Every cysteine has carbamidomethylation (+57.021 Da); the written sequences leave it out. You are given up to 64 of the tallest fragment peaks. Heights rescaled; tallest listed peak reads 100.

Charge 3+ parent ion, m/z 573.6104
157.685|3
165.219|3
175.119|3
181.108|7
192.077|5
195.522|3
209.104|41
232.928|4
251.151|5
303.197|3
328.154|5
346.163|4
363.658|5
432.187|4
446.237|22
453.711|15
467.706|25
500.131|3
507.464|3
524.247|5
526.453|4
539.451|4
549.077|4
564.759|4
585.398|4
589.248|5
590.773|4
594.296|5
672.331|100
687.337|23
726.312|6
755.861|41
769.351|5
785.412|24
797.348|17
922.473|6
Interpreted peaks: {"y1": 175.119, "y4": 446.237, "y6": 672.331, "y7": 785.412, "y8": 922.473, "y11++": 594.296, "y13++": 687.337, "y14++": 755.861, "b2": 209.104, "b3": 346.163, "b8": 797.348, "b9++": 467.706, "b10++": 524.247, "b3-H2O": 328.154, "a2": 181.108, "a8": 769.351, "int HL": 251.151}
Candidates:
1. AHHGEAGHHLPEPSSR | 0.99
Elemental formula: C72H107N27O23; Precursor error: +3.5 ppm; Bonds covered: 8 of 15; Order not fixed by the main ion series: A1-H2, G4-E5, A6-H8, P11-E12, P13-S15

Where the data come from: The biological source of the sample is Homo sapiens. Recorded for this sample: strain: HEK293T; material: recombinant protein purified from conditioned medium; genotype: wild type; protein: FBN1 N-terminal fragment. Proteins were subjected to digestion with trypsin. The peptide ions were fragmented by HCD; the mass spectrometer was Q Exactive.